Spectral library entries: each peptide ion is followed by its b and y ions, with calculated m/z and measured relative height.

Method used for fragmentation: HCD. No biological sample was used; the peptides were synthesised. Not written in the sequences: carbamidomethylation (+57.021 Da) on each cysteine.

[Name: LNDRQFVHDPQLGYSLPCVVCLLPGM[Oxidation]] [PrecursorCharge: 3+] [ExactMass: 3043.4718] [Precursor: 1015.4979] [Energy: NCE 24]
(320.1275, 100) y3
(1363.1831, 52) b23^2
(1306.6410, 16) b22^2
(223.0747, 8) y2
(166.0532, 7) y1
(942.4736, 7) b16^2
(1125.5436, 6) b9
(1170.0837, 6) b20^2
(433.2115, 6) y4
(842.4155, 5) b14^2
(1250.0990, 5) b21^2
(1120.5494, 4) b19^2
(1071.0153, 2) b18^2
(1161.5465, 2) y10
(873.4577, 2) b7
(1010.5167, 2) b8
(885.9315, 2) b15^2
(1883.9398, 1) b16
(706.3262, 1) y6
(732.3731, 1) b12^2
(1440.2202, 1) b25^2
(675.8311, 1) b11^2
(563.2755, 1) b9^2
(774.3893, 1) b6
(760.8839, 1) b13^2
(1463.7390, 1) b12
(990.9999, 1) b17^2
(1520.7605, 1) b13
(546.2956, 1) y5
(805.3947, 1) y7
(1683.8237, 1) b14
(1411.7095, 1) b24^2
END

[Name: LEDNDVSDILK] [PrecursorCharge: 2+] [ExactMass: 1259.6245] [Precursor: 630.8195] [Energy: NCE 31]
(1018.5051, 100) y9
(243.1339, 73) b2
(575.3399, 52) y5
(147.1128, 33) y1
(674.4083, 26) y6
(903.4782, 25) y8
(1147.5477, 24) y10
(789.4352, 21) y7
(260.1969, 19) y2
(358.1609, 16) b3
(373.2809, 14) y3
(488.3079, 10) y4
(587.2308, 5) b5
(574.2775, 2) y10^2
END

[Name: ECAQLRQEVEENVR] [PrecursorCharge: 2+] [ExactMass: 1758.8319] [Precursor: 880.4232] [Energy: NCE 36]
(175.1190, 100) y1
(1002.4850, 87) y8
(815.9019, 86) y13^2
(517.2729, 72) y4
(745.3839, 61) y6
(1015.4626, 57) b8
(388.2303, 52) y3
(1243.5736, 46) b10
(290.0805, 43) b2
(874.4265, 38) y7
(1372.6162, 36) b11
(1114.5310, 31) b9
(646.3155, 30) y5
(361.1176, 26) b3
(1486.6591, 23) b12
(758.3614, 23) b6
(489.1762, 17) b4
(735.8866, 17) y12^2
(622.2904, 17) b10^2
(886.4200, 12) b7
(274.1874, 8) y2
(636.3387, 8) y10^2
END

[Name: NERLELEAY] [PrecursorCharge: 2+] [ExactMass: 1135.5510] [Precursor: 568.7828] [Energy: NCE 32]
(884.4472, 100) b7
(182.0812, 90) y1
(642.3206, 41) b5
(955.4843, 40) b8
(253.1183, 38) y2
(755.4046, 35) b6
(400.1939, 6) b3
(321.6639, 4) b5^2
(513.2780, 4) b4
(442.7273, 4) b7^2
(378.2060, 3) b6^2
(893.4727, 3) y7
(244.0928, 2) b2
(478.2458, 1) b8^2
(382.1609, 1) y3
(1022.5153, 1) y8
(495.2449, 1) y4
END

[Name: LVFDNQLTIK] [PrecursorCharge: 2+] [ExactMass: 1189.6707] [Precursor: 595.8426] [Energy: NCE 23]
(978.5255, 100) y8
(213.1598, 52) b2
(489.7664, 41) y8^2
(831.4570, 16) y7
(361.2445, 7) y3
(716.4301, 7) y6
(539.3006, 6) y9^2
(147.1128, 5) y1
(1077.5939, 5) y9
(260.1969, 4) y2
(360.2282, 3) b3
(474.3286, 3) y4
(602.3872, 2) y5
(475.2551, 2) b4
(830.4407, 2) b7
(931.4883, 1) b8
(717.3566, 1) b6
(589.2980, 1) b5
(1044.5724, 1) b9
END

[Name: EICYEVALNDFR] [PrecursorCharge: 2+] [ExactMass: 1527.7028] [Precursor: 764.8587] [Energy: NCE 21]
(735.3784, 100) y6
(643.7953, 65) y10^2
(834.4468, 54) y7
(664.3413, 48) y5
(551.2573, 47) y4
(963.4894, 42) y8
(1126.5527, 33) y9
(403.1646, 25) b3
(794.3389, 20) b6
(1286.5834, 18) y10
(695.2705, 18) b5
(865.3760, 16) b7
(322.1874, 15) y2
(437.2143, 11) y3
(243.1339, 10) b2
(978.4601, 10) b8
(566.2279, 9) b4
(175.1190, 5) y1
(700.3373, 2) y11^2
(563.7800, 2) y9^2
(1207.5299, 2) b10
(1092.5031, 2) b9
(1354.5984, 1) b11
END

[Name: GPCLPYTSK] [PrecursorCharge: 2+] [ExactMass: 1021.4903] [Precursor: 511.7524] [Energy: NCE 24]
(595.3086, 100) y5
(315.1122, 50) b3
(868.4233, 47) y7
(708.3926, 43) y6
(483.2417, 24) y8^2
(428.1962, 23) b4
(155.0815, 14) b2
(434.7153, 7) y7^2
(335.1925, 7) y3
(234.1448, 5) y2
(498.2558, 4) y4
(688.3123, 3) b6
(147.1128, 3) y1
(789.3600, 2) b7
(525.2490, 1) b5
(876.3920, 1) b8
END

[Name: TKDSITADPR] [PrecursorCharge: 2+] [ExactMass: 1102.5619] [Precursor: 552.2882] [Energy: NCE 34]
(272.1717, 100) y2
(832.4047, 19) b8
(874.4265, 18) y8
(230.1499, 7) b2
(759.3995, 6) y7
(175.1190, 6) y1
(345.1768, 5) b3
(559.2834, 4) y5
(545.2930, 3) b5
(672.3675, 2) y6
(432.2089, 2) b4
(646.3406, 1) b6
(717.3777, 1) b7
(458.2358, 1) y4
(501.7644, 1) y9^2
END

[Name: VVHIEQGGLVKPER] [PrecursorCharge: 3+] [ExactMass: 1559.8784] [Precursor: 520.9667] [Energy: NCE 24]
(681.8781, 100) y12^2
(613.3486, 93) y11^2
(556.8066, 48) y10^2
(336.2030, 44) b3
(401.2143, 21) y3
(529.3093, 16) y4
(199.1441, 15) b2
(492.2853, 14) y9^2
(449.2871, 11) b4
(628.3777, 9) y5
(175.1190, 8) y1
(933.5153, 7) b9
(820.4312, 7) b8
(314.6925, 5) y5^2
(1032.5836, 5) b10
(428.2560, 5) y8^2
(265.1583, 4) y4^2
(693.8906, 4) b13^2
(578.3297, 4) b5
(731.4122, 3) y13^2
(467.2613, 2) b9^2
(371.2345, 2) y6^2
(410.7192, 2) b8^2
(855.5047, 2) y8
(706.3882, 2) b6
(399.7452, 2) y7^2
(1112.6058, 2) y10
(741.4617, 1) y6
(516.7955, 1) b10^2
(763.4097, 1) b7
(201.1108, 1) y3^2
(798.4832, 1) y7
(983.5632, 1) y9
END

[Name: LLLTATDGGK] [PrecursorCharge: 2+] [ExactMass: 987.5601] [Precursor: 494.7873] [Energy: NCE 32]
(762.3992, 100) y8
(649.3151, 78) y7
(227.1754, 71) b2
(548.2675, 37) y6
(261.1557, 30) y3
(376.1827, 30) y4
(477.2303, 28) y5
(875.4833, 17) y9
(204.1343, 4) y2
(147.1128, 4) y1
(340.2595, 4) b3
(441.3072, 1) b4
(325.1612, 1) y7^2
(381.7032, 1) y8^2
END